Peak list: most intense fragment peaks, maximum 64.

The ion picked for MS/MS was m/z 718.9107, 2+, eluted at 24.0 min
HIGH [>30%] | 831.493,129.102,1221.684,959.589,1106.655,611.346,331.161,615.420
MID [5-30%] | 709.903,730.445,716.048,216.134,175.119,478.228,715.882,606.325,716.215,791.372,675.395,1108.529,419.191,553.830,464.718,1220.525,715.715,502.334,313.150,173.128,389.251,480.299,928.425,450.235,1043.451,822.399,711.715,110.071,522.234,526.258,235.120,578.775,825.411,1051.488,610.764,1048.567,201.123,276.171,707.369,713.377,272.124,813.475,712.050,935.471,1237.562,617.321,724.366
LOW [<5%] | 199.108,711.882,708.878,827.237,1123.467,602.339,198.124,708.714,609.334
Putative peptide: SKDFKTDILTIR (prob. 0.99)
Modified residues: none; Chemical formula: C64H109N17O20; Precursor mass error: +2.3 ppm; Cleavages seen: 10 of 11; Source protein: PEGA domain-containing protein (Amuc_1752, B2UML4); Observed mass: 1435.807 Da; Residues whose order the peaks leave open: T10-I11
Interpreted peaks:
m/z 831.493: y7+
m/z 1221.684: y10+
m/z 959.589: y8+
m/z 1106.655: y9+
m/z 611.346: y10++
m/z 331.161: b3+
m/z 615.420: y5+
m/z 709.903: precursor-H2O++
m/z 730.445: y6+
m/z 216.134: b2+
m/z 175.119: y1+
m/z 478.228: b4+
m/z 606.325: b5+
m/z 675.395: y11++
m/z 553.830: y9++
m/z 502.334: y4+
m/z 313.150: b3-H2O+
m/z 389.251: y3+
m/z 480.299: y8++
m/z 450.235: a4+
m/z 822.399: b7+
m/z 1048.567: b9+
m/z 276.171: internal FK
m/z 707.369: b6+
m/z 813.475: y7-H2O+
m/z 199.108: b2-NH3+
m/z 602.339: y10-H2O++
m/z 198.124: b2-H2O+
Probably mixed in: SLEGPETDAYLSR/2 at m/z 719.35, with b2+ 201.123, y5+ 609.334, y6+ 724.366, y7+ 825.411, y10+ 1108.529, y11+ 1237.562

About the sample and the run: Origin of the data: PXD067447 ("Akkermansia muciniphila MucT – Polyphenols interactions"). Source species: Akkermansia muciniphila ATCC BAA-835. Conditions of this sample: strain: MucT (ATCC BAA-835); material: cells; medium: basal medium; treatment: vehicle control; time: 21 h. Digestion: trypsin. Spectra were acquired by HCD fragmentation; the instrument was Orbitrap Exploris 480.